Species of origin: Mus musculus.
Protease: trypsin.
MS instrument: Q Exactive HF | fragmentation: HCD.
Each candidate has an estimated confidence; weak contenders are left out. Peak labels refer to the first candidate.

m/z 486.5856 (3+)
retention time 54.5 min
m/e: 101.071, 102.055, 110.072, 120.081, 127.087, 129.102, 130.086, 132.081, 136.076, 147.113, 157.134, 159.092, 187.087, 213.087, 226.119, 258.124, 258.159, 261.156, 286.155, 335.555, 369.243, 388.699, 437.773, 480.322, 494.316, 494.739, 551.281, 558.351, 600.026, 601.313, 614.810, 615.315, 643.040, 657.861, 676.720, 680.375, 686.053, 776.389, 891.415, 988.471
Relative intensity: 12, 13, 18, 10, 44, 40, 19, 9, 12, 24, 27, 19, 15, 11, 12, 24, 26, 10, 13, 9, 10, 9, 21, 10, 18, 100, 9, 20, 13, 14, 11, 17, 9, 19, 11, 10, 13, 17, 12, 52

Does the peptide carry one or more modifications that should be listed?
No, there is none to report.

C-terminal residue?
Lysine (K)

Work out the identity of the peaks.
147.113: y1 +K
776.389: y6
388.699: y6++
891.415: y7 +D
988.471: y8 +P
494.739: y8++
551.281: y9++ +I
286.155: b2 +VW
129.102: y1-H2O
130.086: y1-NH3
258.159: a2
101.071: Q immonium
102.055: E immonium
159.092: W immonium

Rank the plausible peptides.
VWAIPDTEQRDK
Confidence in the match: 99%

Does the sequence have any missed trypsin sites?
After R10; 1 in total.

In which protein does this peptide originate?
Exocyst complex component 7 (Exoc7, O35250), residues 634 to 645 (not unique: other genes encoding it, 1).

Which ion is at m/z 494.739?
m/z 494.739 is assigned as y8++, that is, the last 8 residues (PDTEQRDK), charge 2+.

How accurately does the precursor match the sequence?
A theoretical m/z of 486.5843 puts the error at +2.7 ppm.